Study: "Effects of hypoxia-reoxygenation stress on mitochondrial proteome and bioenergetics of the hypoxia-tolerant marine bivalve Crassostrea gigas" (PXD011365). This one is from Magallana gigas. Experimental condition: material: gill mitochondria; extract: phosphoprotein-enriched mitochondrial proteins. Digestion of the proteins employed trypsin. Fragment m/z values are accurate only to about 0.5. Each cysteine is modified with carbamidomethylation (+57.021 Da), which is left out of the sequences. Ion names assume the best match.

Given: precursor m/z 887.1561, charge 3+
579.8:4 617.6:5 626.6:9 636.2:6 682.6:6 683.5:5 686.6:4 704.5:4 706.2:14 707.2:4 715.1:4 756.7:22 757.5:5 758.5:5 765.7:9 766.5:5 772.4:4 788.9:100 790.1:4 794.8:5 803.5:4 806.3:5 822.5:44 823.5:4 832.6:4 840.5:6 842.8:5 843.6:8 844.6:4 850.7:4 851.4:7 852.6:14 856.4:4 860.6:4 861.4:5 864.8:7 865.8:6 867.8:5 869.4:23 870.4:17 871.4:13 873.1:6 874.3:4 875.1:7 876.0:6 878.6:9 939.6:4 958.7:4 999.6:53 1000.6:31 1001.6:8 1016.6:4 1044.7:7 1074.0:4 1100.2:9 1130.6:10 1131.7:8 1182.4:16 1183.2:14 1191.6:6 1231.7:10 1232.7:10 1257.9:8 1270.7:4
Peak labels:
| m/z | ion |
|---|---|
| 803.5 | y7 |
| 999.6 | y9 |
| 1130.6 | y10 |
| 1231.7 | y11 |
| 704.5 | b6 |
| 1044.7 | b9 |
| 1270.7 | b11 |
| 765.7 | b14^2 |
| 706.2 | b13-18^2 |
| 1000.6 | y9+i |
| 1131.7 | y10+i |
| 1232.7 | y11+i |
Candidates:
1. FMPQSIQVILLSATMPVEVLDVTK (confidence 90%)
Mods: none; Elemental formula: C121H203N27O35S2; Precursor mass error: +3.3 ppm; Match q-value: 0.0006